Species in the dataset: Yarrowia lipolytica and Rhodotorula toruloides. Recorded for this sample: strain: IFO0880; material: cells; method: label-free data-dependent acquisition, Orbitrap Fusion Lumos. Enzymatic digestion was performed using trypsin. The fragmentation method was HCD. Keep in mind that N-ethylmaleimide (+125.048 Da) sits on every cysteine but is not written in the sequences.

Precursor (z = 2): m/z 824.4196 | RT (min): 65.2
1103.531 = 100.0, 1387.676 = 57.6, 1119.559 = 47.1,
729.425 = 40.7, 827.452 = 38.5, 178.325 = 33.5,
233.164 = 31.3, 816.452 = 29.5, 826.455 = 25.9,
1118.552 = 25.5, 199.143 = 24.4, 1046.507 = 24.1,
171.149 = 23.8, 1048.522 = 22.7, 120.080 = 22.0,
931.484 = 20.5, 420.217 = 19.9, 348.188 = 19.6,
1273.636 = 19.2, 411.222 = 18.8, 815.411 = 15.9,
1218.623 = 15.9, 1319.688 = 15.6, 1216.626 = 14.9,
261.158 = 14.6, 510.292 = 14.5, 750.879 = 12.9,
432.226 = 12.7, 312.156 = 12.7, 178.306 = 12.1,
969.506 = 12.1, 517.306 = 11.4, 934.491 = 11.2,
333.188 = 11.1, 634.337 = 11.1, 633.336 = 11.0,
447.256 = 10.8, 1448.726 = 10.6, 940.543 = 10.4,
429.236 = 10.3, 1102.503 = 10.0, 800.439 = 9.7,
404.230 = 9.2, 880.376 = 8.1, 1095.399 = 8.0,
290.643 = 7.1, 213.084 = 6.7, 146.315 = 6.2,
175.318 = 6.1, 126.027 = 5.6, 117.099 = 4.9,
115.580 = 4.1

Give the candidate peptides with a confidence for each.
- FLGGGLGDDSPVLSSAR [0.99]

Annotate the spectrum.
| m/z | ion |
|---|---|
| 1103.531 | y11+ |
| 1387.676 | y15+ |
| 729.425 | y7+ |
| 233.164 | a2+ |
| 816.452 | y8+ |
| 1046.507 | y10+ |
| 120.080 | imm(F) |
| 931.484 | y9+ |
| 420.217 | y4+ |
| 1273.636 | y13+ |
| 815.411 | p-H2O++ |
| 1216.626 | y12+ |
| 261.158 | b2+ |
| 750.879 | y16++ |
| 432.226 | b5+ |
| 333.188 | y3+ |
| 404.230 | a5+ |

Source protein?
BY PROTMAP: gi|472587782|gb|EMS25278.1| zinc finger, C2H2-type domain containing protein [Rhodosporidium toruloides NP11] gi|647398842|emb|CDR43076.1| RHTO0S07e07910g1_1 [Rhodosporidium toruloides] (FGENESH: predicted gene_7.259, A0A0K3CGE0, Rhodotorula toruloides), residues 98 to 114; it is shared, with other genes numbering 1.

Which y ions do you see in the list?
y3, y4, y7, y8, y9, y10, y11, y12, y13, y15 and y16.

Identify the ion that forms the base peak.
The annotation at m/z 1103.531 is y11+, which stands for the last 11 residues (GDDSPVLSSAR), charge 1+.

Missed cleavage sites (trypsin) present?
No site was missed.